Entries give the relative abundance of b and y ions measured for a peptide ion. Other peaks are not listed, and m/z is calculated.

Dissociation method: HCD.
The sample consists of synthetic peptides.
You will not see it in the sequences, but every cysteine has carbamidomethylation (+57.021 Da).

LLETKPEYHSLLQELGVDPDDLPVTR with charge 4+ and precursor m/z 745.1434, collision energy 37
> 175.119,21 y1
> 227.175,29 b2
> 236.648,11 y4++
> 276.167,8 y2
> 356.218,9 b3
> 371.198,6 b9+++
> 375.235,6 y3
> 456.743,35 y8++
> 472.288,100 y4
> 514.256,6 y9++
> 556.293,6 b9++
> 561.298,4 b14+++
> 585.361,66 b5
> 599.809,27 b10++
> 648.843,2 y12++
> 656.351,20 b11++
> 700.399,39 y6
> 712.893,18 b12++
> 776.922,26 b13++
> 798.404,4 y21+++
> 811.456,3 b7
> 815.426,35 y7
> 841.443,32 b14++
> 897.985,3 b15++
> 912.479,89 y8
> 926.496,11 b16++
> 974.519,4 b8
> 1027.505,17 y9
> 1033.544,4 b18++
> 1111.578,4 b9
> 1183.595,5 y11
> 1198.610,7 b10
> 1311.694,3 b11
> 1424.778,5 b12

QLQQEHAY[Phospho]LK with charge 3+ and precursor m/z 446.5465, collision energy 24
> 147.113,55 y1
> 242.150,23 b2
> 356.165,23 y5++
> 420.686,56 y6++
> 484.716,100 y7++
> 503.227,19 y3
> 548.745,49 y8++
> 574.264,54 y4
> 596.263,19 b9++
> 605.287,59 y9++
> 711.323,18 y5

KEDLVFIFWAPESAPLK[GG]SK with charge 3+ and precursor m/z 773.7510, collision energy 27
> 147.113,2 y1
> 187.090,2 b3++
> 234.145,4 y2
> 343.713,5 y5++
> 423.242,4 b7++
> 476.283,4 y3
> 486.256,2 b4
> 496.776,4 b8++
> 535.796,100 y9++
> 571.314,15 y10++
> 585.324,10 b5
> 589.367,2 y4
> 589.816,7 b9++
> 625.334,4 b10++
> 664.354,2 y11++
> 686.420,40 y5
> 732.393,12 b6
> 737.888,2 y12++
> 738.382,2 b12++
> 757.457,10 y6
> 844.489,26 y7
> 845.477,34 b7
> 973.531,12 y8
> 992.545,50 b8
> 1031.554,1 y17++
> 1070.584,99 y9
> 1141.621,15 y10
> 1178.625,13 b9
> 1249.662,35 b10
> 1327.700,4 y11
> 1474.769,1 y12

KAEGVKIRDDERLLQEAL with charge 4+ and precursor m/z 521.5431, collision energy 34
> 132.102,40 y1
> 200.139,3 b2
> 203.139,10 y2
> 329.182,2 b3
> 499.293,1 b9++
> 541.977,9 b14+++
> 556.807,4 b10++
> 584.664,41 b15+++
> 585.664,2 y15+++
> 627.678,100 b16+++
> 628.678,6 y16+++
> 651.357,47 b17+++
> 652.357,4 y17+++
> 699.378,1 b12++
> 812.462,7 b14++
> 941.013,5 b16++

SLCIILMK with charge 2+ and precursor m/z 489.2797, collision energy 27
> 147.113,7 y1
> 201.123,22 b2
> 278.153,8 y2
> 361.154,8 b3
> 389.222,18 y6++
> 391.237,12 y3
> 445.764,7 y7++
> 474.238,3 b4
> 504.321,15 y4
> 587.322,3 b5
> 617.405,22 y5
> 777.436,100 y6
> 890.520,1 y7

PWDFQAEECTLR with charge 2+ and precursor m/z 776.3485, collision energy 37
> 175.119,49 y1
> 284.139,58 b2
> 288.203,11 y2
> 389.251,8 y3
> 399.166,98 b3
> 546.235,9 b4
> 549.281,35 y4
> 674.293,2 b5
> 678.324,37 y5
> 807.367,38 y6
> 878.404,88 y7
> 1006.462,50 y8
> 1153.531,73 y9
> 1268.558,100 y10
> 1454.637,25 y11

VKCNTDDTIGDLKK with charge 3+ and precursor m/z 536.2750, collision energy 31
> 147.113,19 y1
> 275.208,8 y2
> 280.674,3 y5++
> 337.216,9 y6++
> 359.663,5 b6++
> 387.740,6 y7++
> 388.292,13 y3
> 417.177,5 b7++
> 467.700,15 b8++
> 502.244,7 b4
> 503.319,4 y4
> 553.290,3 y10++
> 560.340,100 y5
> 673.424,33 y6
> 718.319,10 b6
> 754.375,12 y13++
> 774.472,10 y7
> 833.346,17 b7
> 889.499,7 y8
> 934.393,23 b8
> 1004.526,3 y9

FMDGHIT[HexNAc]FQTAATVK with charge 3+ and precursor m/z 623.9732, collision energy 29
> 147.113,55 y1
> 246.181,33 y2
> 279.116,11 b2
> 347.229,48 y3
> 418.266,22 y4
> 489.303,21 y5
> 588.224,100 b5
> 590.351,53 y6
> 701.308,89 b6
> 718.409,39 y7
> 865.478,39 y8

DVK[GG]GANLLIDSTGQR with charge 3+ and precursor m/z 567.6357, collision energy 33
> 175.119,5 y1
> 215.103,4 b2
> 303.178,1 y2
> 350.175,2 b6++
> 360.199,12 y3
> 406.717,3 b7++
> 457.241,8 b3
> 461.247,12 y4
> 548.279,50 y5
> 585.299,4 b5
> 663.306,100 y6
> 699.342,17 b6
> 743.902,2 y13++
> 776.390,91 y7
> 812.426,39 b7
> 889.474,16 y8
> 925.510,15 b8
> 1002.558,1 y9

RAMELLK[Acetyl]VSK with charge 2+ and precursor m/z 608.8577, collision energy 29
> 147.113,35 y1
> 234.145,97 y2
> 333.213,33 y3
> 359.186,2 b3
> 442.755,58 b7++
> 488.229,12 b4
> 492.289,7 b8++
> 495.289,2 y8++
> 503.319,17 y4
> 535.805,17 b9++
> 601.313,17 b5
> 616.403,6 y5
> 714.397,55 b6
> 729.487,5 y6
> 884.502,100 b7
> 983.571,87 b8
> 1060.607,7 y9
> 1070.603,38 b9

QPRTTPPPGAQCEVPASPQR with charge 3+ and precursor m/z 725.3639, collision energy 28
> 328.180,14 y6++
> 389.714,3 b7++
> 400.230,6 y3
> 487.262,6 y4
> 502.270,6 b10++
> 558.299,6 y5
> 566.299,6 b11++
> 584.315,11 b5
> 586.280,3 y10++
> 646.314,6 b12++
> 655.352,100 y6
> 710.836,14 b13++
> 747.362,3 y14++
> 754.421,14 y7
> 760.370,17 b14++
> 795.888,6 y15++
> 883.463,14 y8
> 936.457,6 b18++
> 1003.532,11 b10
> 1043.494,14 y9
> 1131.591,6 b11
> 1171.552,3 y10